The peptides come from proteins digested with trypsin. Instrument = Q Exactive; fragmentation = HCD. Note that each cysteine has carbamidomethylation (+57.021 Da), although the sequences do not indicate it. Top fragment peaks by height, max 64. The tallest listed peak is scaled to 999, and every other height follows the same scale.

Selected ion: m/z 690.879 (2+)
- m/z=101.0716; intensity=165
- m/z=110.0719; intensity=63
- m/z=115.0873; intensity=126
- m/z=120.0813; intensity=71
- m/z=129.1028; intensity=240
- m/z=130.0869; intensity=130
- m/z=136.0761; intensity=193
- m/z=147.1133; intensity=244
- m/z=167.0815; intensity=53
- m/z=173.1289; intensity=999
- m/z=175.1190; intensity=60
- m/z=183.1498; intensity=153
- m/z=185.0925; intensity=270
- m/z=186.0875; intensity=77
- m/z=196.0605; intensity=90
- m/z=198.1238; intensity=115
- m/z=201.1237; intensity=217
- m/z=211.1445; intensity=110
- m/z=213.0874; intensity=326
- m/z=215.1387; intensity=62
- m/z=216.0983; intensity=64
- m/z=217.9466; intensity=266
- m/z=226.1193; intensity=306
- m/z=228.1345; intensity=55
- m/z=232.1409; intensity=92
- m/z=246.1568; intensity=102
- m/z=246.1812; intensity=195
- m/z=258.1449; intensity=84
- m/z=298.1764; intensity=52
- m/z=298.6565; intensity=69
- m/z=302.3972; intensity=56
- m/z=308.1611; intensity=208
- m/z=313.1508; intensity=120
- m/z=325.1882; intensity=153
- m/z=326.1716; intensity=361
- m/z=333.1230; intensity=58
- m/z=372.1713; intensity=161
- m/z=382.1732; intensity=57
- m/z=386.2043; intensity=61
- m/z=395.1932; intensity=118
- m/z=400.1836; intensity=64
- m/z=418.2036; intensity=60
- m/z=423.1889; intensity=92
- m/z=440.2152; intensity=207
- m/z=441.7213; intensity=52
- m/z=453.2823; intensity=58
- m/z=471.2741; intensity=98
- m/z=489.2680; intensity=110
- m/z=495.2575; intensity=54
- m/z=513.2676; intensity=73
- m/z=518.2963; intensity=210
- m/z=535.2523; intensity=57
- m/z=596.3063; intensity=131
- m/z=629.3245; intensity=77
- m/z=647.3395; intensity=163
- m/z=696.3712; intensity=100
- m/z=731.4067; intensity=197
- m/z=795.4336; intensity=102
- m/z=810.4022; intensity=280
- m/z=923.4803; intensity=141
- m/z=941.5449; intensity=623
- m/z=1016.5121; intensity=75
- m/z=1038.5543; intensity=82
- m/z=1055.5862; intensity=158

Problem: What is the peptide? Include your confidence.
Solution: DPLNPIK[GG]QDVK
Estimated confidence: 0.99

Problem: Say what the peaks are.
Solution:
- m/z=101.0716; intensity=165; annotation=imm. Q
- m/z=110.0719; intensity=63; annotation=n/a
- m/z=115.0873; intensity=126; annotation=n/a
- m/z=120.0813; intensity=71; annotation=n/a
- m/z=129.1028; intensity=240; annotation=y1-H2O
- m/z=130.0869; intensity=130; annotation=y1-NH3
- m/z=136.0761; intensity=193; annotation=n/a
- m/z=147.1133; intensity=244; annotation=y1
- m/z=167.0815; intensity=53; annotation=n/a
- m/z=173.1289; intensity=999; annotation=n/a
- m/z=175.1190; intensity=60; annotation=n/a
- m/z=183.1498; intensity=153; annotation=n/a
- m/z=185.0925; intensity=270; annotation=a2
- m/z=186.0875; intensity=77; annotation=n/a
- m/z=196.0605; intensity=90; annotation=n/a
- m/z=198.1238; intensity=115; annotation=n/a
- m/z=201.1237; intensity=217; annotation=n/a
- m/z=211.1445; intensity=110; annotation=n/a
- m/z=213.0874; intensity=326; annotation=b2
- m/z=215.1387; intensity=62; annotation=n/a
- m/z=216.0983; intensity=64; annotation=n/a
- m/z=217.9466; intensity=266; annotation=n/a
- m/z=226.1193; intensity=306; annotation=n/a
- m/z=228.1345; intensity=55; annotation=n/a
- m/z=232.1409; intensity=92; annotation=n/a
- m/z=246.1568; intensity=102; annotation=n/a
- m/z=246.1812; intensity=195; annotation=y2
- m/z=258.1449; intensity=84; annotation=n/a
- m/z=298.1764; intensity=52; annotation=a3
- m/z=298.6565; intensity=69; annotation=n/a
- m/z=302.3972; intensity=56; annotation=n/a
- m/z=308.1611; intensity=208; annotation=b3-H2O
- m/z=313.1508; intensity=120; annotation=n/a
- m/z=325.1882; intensity=153; annotation=internal PLN
- m/z=326.1716; intensity=361; annotation=b3
- m/z=333.1230; intensity=58; annotation=n/a
- m/z=372.1713; intensity=161; annotation=n/a
- m/z=382.1732; intensity=57; annotation=n/a
- m/z=386.2043; intensity=61; annotation=n/a
- m/z=395.1932; intensity=118; annotation=n/a
- m/z=400.1836; intensity=64; annotation=n/a
- m/z=418.2036; intensity=60; annotation=n/a
- m/z=423.1889; intensity=92; annotation=b4-NH3
- m/z=440.2152; intensity=207; annotation=b4
- m/z=441.7213; intensity=52; annotation=n/a
- m/z=453.2823; intensity=58; annotation=internal PIK[GG]
- m/z=471.2741; intensity=98; annotation=y7(2+)
- m/z=489.2680; intensity=110; annotation=y4
- m/z=495.2575; intensity=54; annotation=n/a
- m/z=513.2676; intensity=73; annotation=n/a
- m/z=518.2963; intensity=210; annotation=n/a
- m/z=535.2523; intensity=57; annotation=n/a
- m/z=596.3063; intensity=131; annotation=n/a
- m/z=629.3245; intensity=77; annotation=n/a
- m/z=647.3395; intensity=163; annotation=n/a
- m/z=696.3712; intensity=100; annotation=internal PIK[GG]QD
- m/z=731.4067; intensity=197; annotation=y5
- m/z=795.4336; intensity=102; annotation=internal PIK[GG]QDV
- m/z=810.4022; intensity=280; annotation=n/a
- m/z=923.4803; intensity=141; annotation=n/a
- m/z=941.5449; intensity=623; annotation=y7
- m/z=1016.5121; intensity=75; annotation=n/a
- m/z=1038.5543; intensity=82; annotation=y8-NH3
- m/z=1055.5862; intensity=158; annotation=y8

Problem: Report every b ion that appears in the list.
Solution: b2, b3 and b4.

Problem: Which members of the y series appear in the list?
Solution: y1, y2, y4, y5, y7 and y8.